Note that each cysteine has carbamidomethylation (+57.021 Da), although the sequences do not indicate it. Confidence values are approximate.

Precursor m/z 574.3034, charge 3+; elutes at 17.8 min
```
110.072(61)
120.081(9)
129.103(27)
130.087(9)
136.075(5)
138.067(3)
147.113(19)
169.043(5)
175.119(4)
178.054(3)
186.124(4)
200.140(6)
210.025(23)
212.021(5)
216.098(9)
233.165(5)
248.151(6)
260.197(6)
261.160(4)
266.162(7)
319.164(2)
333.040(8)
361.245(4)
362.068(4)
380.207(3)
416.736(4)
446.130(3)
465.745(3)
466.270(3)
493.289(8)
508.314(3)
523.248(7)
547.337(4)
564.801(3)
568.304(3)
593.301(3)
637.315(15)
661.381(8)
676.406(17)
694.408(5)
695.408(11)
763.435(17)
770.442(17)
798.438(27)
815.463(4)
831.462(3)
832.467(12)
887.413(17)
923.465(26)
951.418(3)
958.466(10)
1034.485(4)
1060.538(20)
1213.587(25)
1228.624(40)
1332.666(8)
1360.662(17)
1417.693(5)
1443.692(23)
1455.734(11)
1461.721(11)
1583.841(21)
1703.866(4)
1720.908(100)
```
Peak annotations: 147.113 [y1+], 260.197 [y2+], 361.245 [y3+], 508.314 [y4+], 676.406 [y6+], 763.435 [y7+], 923.465 [y8+], 1060.538 [y9+], 1228.624 [y11+], 1455.734 [y13+], 1583.841 [y14+], 266.162 [b2+], 380.207 [b3+], 493.289 [b4+], 661.381 [b6+], 798.438 [b7+], 958.466 [b8+], 523.248 [b9++], 1213.587 [b11+], 1360.662 [b12+], 1461.721 [b13+], 129.103 [y1-H2O+], 130.087 [y1-NH3+], 248.151 [b2-H2O+], 1443.692 [b13-H2O+], 770.442 [a7+], 1332.666 [a12+], 568.304 [parent-H2O+++], 1720.908 [parent+], 110.072 [immonium H], 120.081 [immonium F]
Top candidate: HKNIPAHCSPAFTLK
Confidence in the match: firm
Mods: only the fixed ones; Calculated monoisotopic mass: 1719.8879 Da; Backbone bonds with an ion: 12 of 14; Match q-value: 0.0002; From protein: Ribosomal protein S17, putative (ACA1_292890, L8HL46); Position in protein: 106-120; Organism: Acanthamoeba castellanii; Observed mass: 1719.888 Da; Residues whose order the peaks leave open: P5-A6, P10-A11

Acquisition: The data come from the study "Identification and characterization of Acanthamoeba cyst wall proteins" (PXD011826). The biological source of the sample is Acanthamoeba castellanii str. Neff. Conditions of this sample: strain: Neff; material: purified mature cyst walls. The protein sample was treated with trypsin for digestion.